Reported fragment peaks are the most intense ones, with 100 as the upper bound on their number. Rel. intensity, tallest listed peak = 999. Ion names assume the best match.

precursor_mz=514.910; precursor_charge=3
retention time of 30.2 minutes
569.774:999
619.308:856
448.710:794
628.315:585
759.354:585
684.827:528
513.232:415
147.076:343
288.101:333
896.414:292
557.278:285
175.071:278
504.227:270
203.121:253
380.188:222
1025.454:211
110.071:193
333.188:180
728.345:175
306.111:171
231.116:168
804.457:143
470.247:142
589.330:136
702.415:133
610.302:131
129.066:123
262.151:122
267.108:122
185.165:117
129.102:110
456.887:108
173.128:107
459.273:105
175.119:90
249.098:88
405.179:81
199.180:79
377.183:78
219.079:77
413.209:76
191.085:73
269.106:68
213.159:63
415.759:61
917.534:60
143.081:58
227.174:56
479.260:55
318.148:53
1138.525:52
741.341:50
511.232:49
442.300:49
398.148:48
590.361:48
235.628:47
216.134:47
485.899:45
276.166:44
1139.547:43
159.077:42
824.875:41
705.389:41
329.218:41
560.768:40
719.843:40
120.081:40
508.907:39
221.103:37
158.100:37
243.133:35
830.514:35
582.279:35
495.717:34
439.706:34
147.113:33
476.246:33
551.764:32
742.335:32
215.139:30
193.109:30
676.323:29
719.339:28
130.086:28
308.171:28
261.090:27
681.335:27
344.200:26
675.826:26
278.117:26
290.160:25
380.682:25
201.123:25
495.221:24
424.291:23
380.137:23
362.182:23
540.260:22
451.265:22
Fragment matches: 175.12 is y1 +R | 276.17 is y2 +T | 333.19 is y3 +G | 470.25 is y4 +H | 235.63 is y4(2+) | 557.28 is y5 +S | 628.32 is y6 +A | 759.35 is y7 +M | 896.41 is y8 +H | 448.71 is y8(2+) | 1025.45 is y9 +E | 513.23 is y9(2+) | 569.77 is y10(2+) +I | 619.31 is y11(2+) +V | 413.21 is y11(3+) | 684.83 is y12(2+) +M | 456.89 is y12(3+) | 728.35 is y13(2+) +S | 485.90 is y13(3+) | 175.07 is b2 +SS | 306.11 is b3 +M | 405.18 is b4 +V | 610.30 is y6-H2O | 741.34 is y7-H2O | 742.34 is y7-NH3 | 439.71 is y8-H2O(2+) | 504.23 is y9-H2O(2+) | 560.77 is y10-H2O(2+) | 675.83 is y12-H2O(2+) | 719.34 is y13-H2O(2+) | 288.10 is b3-H2O | 147.08 is a2 | 278.12 is a3 | 377.18 is a4 | 508.91 is parent-H2O(3+) | 159.08 is internal AS | 185.17 is internal VI-CO | 191.09 is internal SM-CO | 203.12 is internal MV-CO | 213.16 is internal VI | 215.14 is internal IE-CO | 219.08 is internal SM | 231.12 is internal MV | 243.13 is internal IE | 249.10 is internal EH-H2O | 267.11 is internal EH | 269.11 is internal HM | 318.15 is internal SMV | 344.20 is internal MVI | 380.14 is internal EHM-H2O | 398.15 is internal EHM | 479.26 is internal VIEH | 511.23 is internal IEHM | 110.07 is imm(H) | 676.32 is y12-H2O(2+)+i | 719.84 is y13-H2O(2+)+i
Sequence: SSMVIEHMASHGTR
Assignment confidence: 99%
Elemental formula: C62H103N21O21S2
Protein's organism: Homo sapiens
Measured neutral mass: 1541.708 Da

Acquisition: Sample origin: Homo sapiens. Frag. method: HCD.